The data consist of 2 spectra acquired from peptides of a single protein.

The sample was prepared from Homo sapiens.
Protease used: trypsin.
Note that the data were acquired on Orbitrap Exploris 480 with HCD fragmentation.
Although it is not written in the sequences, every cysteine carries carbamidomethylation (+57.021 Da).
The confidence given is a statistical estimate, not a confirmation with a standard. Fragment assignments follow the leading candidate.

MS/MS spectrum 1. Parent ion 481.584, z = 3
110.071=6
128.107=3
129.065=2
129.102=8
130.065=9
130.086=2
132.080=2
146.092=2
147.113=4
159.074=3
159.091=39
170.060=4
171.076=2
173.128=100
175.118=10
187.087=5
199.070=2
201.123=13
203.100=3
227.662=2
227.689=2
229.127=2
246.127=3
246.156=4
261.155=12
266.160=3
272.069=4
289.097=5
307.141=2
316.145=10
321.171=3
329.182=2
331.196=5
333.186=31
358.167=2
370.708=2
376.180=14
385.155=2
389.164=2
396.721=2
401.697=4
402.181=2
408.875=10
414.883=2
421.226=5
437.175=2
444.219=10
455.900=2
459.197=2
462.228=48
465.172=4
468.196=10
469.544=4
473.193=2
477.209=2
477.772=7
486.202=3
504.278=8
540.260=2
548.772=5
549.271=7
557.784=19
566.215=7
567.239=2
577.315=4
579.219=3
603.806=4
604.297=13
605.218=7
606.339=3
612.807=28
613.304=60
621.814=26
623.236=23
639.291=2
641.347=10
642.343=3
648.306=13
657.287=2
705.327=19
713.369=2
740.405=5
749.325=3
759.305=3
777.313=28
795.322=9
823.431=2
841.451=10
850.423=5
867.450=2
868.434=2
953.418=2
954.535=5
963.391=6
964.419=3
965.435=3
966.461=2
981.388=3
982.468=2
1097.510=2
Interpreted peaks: 147.113 y1+ | 261.155 y3+ | 376.180 y4+ | 504.278 y5+ | 321.171 y6++ | 740.405 y7+ | 370.708 y7++ | 841.451 y8+ | 421.226 y8++ | 954.535 y9+ | 477.772 y9++ | 557.784 y10++ | 621.814 y11++ | 414.883 y11+++ | 201.123 b2+ | 329.182 b3+ | 129.102 y1-H2O+ | 130.086 y1-NH3+ | 823.431 y8-H2O+ | 548.772 y10-H2O++ | 549.271 y10-NH3++ | 612.807 y11-H2O++ | 613.304 y11-NH3++ | 173.128 a2+ | 266.160 internal-HK | 289.097 internal-QC | 402.181 internal-IQC | 110.071 imm. H
ID: SIQCLTVHKN(deam)GGK
Reliability: 99%

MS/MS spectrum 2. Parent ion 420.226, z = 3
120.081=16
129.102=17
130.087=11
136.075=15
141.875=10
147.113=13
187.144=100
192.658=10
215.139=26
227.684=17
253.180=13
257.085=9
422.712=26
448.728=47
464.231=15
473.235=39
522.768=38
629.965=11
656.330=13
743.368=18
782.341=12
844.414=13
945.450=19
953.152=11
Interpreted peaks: 147.113 y1+ | 656.330 y6+ | 743.368 y7+ | 844.414 y8+ | 422.712 y8++ | 945.450 y9+ | 473.235 y9++ | 522.768 y10++ | 215.139 b2+ | 129.102 y1-H2O+ | 130.087 y1-NH3+ | 464.231 y9-H2O++ | 187.144 a2+
ID: TLVTTSHDASVK
Reliability: 99%

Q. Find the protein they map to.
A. WD repeat-containing protein 1 (WDR1, O75083).

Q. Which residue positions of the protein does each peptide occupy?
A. SIQCLTVHKNGGK (322-334), TLVTTSHDASVK (589-600).

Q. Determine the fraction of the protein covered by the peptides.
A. covered=25; length=606 residues; coverage=4%